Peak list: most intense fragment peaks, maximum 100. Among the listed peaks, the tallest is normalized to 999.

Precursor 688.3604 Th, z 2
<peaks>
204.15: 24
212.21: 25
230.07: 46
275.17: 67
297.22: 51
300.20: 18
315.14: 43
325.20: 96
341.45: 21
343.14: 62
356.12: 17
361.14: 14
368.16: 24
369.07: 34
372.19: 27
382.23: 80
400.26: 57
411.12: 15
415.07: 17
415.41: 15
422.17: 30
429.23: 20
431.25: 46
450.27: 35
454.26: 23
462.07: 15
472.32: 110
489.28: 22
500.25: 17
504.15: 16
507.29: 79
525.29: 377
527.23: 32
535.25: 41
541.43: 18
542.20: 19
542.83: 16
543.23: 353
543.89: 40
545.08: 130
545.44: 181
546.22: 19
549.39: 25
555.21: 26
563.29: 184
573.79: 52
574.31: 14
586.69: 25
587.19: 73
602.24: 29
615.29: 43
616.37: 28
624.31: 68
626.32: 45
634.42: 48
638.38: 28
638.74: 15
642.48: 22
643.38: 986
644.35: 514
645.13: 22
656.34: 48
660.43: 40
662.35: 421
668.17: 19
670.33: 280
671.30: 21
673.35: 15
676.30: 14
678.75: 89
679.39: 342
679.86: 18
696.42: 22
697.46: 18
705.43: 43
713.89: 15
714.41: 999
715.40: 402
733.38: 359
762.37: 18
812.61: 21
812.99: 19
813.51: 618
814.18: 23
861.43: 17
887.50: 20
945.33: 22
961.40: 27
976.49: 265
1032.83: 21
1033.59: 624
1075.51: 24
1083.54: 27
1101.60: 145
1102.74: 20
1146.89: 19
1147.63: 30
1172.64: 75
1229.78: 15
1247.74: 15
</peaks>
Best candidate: GATIGYVAPDGVAGK
Chance of being right: 0.99
Mods: none; Calculated monoisotopic mass: 1374.7143 Da; Matched intensity: 70%; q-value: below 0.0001; Protein's organism: Prymnesium parvum; Order taken from the database: G1-T3, P9-D10, G11-V12, G14-K15
Peak labels:
204.15: y2
212.21: b3-H2O
230.07: b3
275.17: y3
315.14: a4
325.20: b4-H2O
343.14: b4
372.19: a5
382.23: b5-H2O
400.26: b5
431.25: y5
535.25: a6
545.44: b6-H2O
563.29: b6
626.32: y7-NH3
634.42: a7
643.38: y7
644.35: y7+i
662.35: b7
679.39: parent-H2O^2
696.42: y8-H2O
705.43: a8
714.41: y8
715.40: y8+i
733.38: b8
813.51: y9
976.49: y10
1033.59: y11
1083.54: b12-H2O
1101.60: b12
1102.74: b12+i
1172.64: b13

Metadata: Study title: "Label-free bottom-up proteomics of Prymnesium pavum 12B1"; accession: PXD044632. organism=Prymnesium parvum. The sample: strain: 12B1; material: lyophilized cell pellet; extract: tryptic peptides (urea/SDS lysate). Peptides were produced with trypsin as the protease. Setup: Orbitrap Fusion, CID. Fragment masses are of low resolution, good to about 0.5 m/z.